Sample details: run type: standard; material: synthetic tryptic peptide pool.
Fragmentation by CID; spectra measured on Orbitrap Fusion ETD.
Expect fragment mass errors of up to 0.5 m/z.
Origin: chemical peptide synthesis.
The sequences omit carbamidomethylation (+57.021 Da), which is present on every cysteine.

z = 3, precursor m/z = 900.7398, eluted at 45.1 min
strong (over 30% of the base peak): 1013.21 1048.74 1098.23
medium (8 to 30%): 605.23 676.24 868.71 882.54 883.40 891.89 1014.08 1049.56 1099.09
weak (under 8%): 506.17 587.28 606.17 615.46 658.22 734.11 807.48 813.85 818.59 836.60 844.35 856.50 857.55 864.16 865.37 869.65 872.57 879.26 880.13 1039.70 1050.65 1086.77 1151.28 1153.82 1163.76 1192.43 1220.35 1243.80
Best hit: DDSGMVAPSNIFHQPM(ox)ASGFVDFSK (0.90)
PTMs: oxidation on M16 | Formula: C118H174N30O39S2 | Calculated mass: 2699.1996 Da | Precursor mass error: -0.7 ppm | Share of listed intensity explained: 63% | Measured neutral mass: 2699.198 Da
Peaks accounted for:
  734.11 y13 2+
  807.48 y14 2+
  1013.21 y18 2+
  1048.74 y19 2+
  1098.23 y20 2+
  1163.76 y21 2+
  506.17 b5
  605.23 b6
  676.24 b7
  872.57 b16 2+
  587.28 b6-H2O
  658.22 b7-H2O
  606.17 b6 isotope